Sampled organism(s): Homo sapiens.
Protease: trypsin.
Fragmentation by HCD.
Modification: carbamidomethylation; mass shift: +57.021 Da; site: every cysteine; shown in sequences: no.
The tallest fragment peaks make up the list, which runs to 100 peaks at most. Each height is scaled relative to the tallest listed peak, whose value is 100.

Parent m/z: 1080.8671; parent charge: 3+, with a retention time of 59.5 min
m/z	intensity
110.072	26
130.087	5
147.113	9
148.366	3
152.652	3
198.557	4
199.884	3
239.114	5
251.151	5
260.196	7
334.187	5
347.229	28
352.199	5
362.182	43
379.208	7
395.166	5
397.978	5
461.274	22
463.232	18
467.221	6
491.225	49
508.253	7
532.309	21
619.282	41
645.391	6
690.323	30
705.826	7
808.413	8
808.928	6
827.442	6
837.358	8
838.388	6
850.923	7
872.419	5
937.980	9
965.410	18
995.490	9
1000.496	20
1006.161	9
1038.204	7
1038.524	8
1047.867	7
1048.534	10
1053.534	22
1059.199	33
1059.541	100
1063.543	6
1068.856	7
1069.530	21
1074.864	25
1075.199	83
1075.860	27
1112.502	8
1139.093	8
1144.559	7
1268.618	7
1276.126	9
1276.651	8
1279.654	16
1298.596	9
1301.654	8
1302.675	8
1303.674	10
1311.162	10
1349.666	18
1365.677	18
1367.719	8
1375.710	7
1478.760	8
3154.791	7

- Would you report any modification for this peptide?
  Yes: oxidation on M22.

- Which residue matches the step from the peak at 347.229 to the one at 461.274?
  A gap of 114.045 fits asparagine (N), residue mass 114.043.

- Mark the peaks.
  [(147.113, "y1"), (260.196, "y2"), (347.229, "y3"), (461.274, "y4"), (532.309, "y5"), (645.391, "y6"), (1048.534, "y9"), (1365.677, "y12"), (1478.760, "y13"), (808.413, "y14 2+"), (1000.496, "y26 3+"), (379.208, "b3"), (508.253, "b4"), (838.388, "b7"), (1298.596, "b11"), (130.087, "y1-NH3"), (362.182, "b3-NH3"), (491.225, "b4-NH3"), (619.282, "b5-NH3"), (690.323, "b6-NH3"), (1059.541, "parent-CH4SO 3+"), (1074.864, "parent-H2O 3+"), (1075.199, "parent-NH3 3+"), (239.114, "internal TH"), (251.151, "internal LH"), (334.187, "internal LTH-H2O"), (352.199, "internal LTH"), (395.166, "internal HEQ"), (110.072, "imm. H")]

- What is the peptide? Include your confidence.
  QLHEQAMQFGQLLTHLDTTQQM[Oxidation]IANSLK
Estimated confidence: good